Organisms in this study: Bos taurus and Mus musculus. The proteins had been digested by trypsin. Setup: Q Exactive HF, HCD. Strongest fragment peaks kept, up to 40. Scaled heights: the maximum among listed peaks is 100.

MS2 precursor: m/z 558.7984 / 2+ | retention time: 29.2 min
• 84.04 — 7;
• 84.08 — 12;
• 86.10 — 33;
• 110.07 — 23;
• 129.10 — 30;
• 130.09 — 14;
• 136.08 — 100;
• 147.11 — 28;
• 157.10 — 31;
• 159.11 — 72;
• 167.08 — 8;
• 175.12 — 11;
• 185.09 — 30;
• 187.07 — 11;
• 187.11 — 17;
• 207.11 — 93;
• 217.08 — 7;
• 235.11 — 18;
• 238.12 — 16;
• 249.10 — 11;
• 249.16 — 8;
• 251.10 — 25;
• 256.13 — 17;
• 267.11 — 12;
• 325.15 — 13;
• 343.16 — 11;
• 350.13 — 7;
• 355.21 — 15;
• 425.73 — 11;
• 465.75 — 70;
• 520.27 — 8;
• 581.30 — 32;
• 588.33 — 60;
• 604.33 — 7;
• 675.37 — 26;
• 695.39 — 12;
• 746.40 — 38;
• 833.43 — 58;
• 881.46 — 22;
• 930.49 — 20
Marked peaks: 159.11 = a2 | 465.75 = y10++ | 588.33 = y6 | 833.43 = y9 | 746.40 = y8 | 129.10 = y1-H2O | 147.11 = y1 | 675.37 = y7 | 930.49 = y10 | 187.11 = b2 | 256.13 = internal-PSA | 238.12 = internal-PSA-H2O | 130.09 = y1-NH3 | 84.08 = imm K-NH3 | 343.16 = internal-PSAS
Putative IDs:
- SVPSASPGTSVK - 0.99
PTMs: none
Calculated monoisotopic mass: 1115.5823 Da
Precursor error: -0.0 ppm
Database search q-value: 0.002
Neutral mass: 1115.582 Da
Specificity: one end was not made by the enzyme
Residues whose order the peaks leave open: S1-V2, P7-V11